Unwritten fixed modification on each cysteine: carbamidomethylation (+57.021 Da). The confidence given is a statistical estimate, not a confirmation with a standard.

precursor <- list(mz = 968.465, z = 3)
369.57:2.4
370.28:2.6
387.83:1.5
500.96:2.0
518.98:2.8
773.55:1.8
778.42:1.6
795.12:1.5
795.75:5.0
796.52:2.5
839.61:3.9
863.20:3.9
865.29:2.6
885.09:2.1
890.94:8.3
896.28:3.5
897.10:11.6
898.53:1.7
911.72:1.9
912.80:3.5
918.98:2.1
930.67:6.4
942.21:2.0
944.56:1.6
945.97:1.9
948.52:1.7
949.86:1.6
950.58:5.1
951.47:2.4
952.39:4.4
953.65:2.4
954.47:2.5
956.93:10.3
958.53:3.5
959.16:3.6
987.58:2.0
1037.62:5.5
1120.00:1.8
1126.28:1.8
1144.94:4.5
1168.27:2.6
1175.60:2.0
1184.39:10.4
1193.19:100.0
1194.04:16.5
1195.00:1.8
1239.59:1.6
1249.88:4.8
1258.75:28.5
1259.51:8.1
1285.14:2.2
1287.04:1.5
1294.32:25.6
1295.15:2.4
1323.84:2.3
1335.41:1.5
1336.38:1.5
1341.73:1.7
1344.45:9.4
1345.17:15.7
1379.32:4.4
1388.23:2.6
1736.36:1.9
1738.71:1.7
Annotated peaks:
ion	m/z
y21^2 or b22^2	1193.19
y22^2	1258.75
y23^2	1294.32
y24^3	897.10
y24^2	1344.45
y24-18^3	890.94
y25^3	930.67
y18^2	1037.62
y20^2	1144.94
y8	952.39
b25^2	1379.32
y23^3	863.20
y22^3	839.61
b4-18	370.28
y23-18^2	1285.14
Rank 1: NTTAMPTITKDLFETASESSMQDKEK
Confidence: 99%
Alternatives: none found
Chemical formula: C121H199N31O47S2; Organism: Trichococcus patagoniensis

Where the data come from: Sampled organism(s): Trichococcus patagoniensis. The sample: strain: DSM 18806T; material: cells; treatment: growth at 30 °C; extract: French press lysate, in-gel tryptic digest; fraction: gel slice c. Protease: trypsin. MS/MS on LTQ Orbitrap, fragmentation by CID. Fragment tolerance: 0.5 m/z.